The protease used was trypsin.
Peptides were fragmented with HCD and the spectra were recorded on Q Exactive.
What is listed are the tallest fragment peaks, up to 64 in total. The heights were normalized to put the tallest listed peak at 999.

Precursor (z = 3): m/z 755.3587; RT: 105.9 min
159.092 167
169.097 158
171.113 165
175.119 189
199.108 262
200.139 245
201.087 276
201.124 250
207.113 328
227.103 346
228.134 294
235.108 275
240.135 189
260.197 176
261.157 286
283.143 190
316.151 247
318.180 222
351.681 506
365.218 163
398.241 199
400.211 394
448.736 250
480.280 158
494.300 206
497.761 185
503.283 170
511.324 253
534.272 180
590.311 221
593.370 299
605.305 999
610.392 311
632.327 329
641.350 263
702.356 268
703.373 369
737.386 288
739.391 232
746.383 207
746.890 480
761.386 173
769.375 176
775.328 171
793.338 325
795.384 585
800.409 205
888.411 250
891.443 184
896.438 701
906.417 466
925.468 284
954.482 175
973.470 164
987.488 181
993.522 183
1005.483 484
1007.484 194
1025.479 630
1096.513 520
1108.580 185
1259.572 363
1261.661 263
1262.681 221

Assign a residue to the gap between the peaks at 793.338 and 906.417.
Difference 113.079, in line with leucine or isoleucine (L/I) (residue mass 113.084).

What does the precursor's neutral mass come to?
That works out to 2263.054 Da: (m/z − 1.00728) × 3.

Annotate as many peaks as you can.
896.438 [y7], 1025.479 [y8], 795.384 [y6], 1096.513 [y9], 1005.483 [b9], 906.417 [b8], 1259.572 [y10], 632.327 [y5], 793.338 [b7], 888.411 [b8-H2O], 1007.484 [y8-H2O], 240.135 [b2-H2O], 987.488 [b9-H2O], 260.197 [y2], 775.328 [b7-H2O], 503.283 [y4]

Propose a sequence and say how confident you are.
EKSEGDFIVYAETYENEIK
Certainty: 0.99
Other contenders: none in contention

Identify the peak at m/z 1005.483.
The signal at m/z 1005.483 corresponds to b9, namely the first 9 residues (EKSEGDFIV), charge 1+.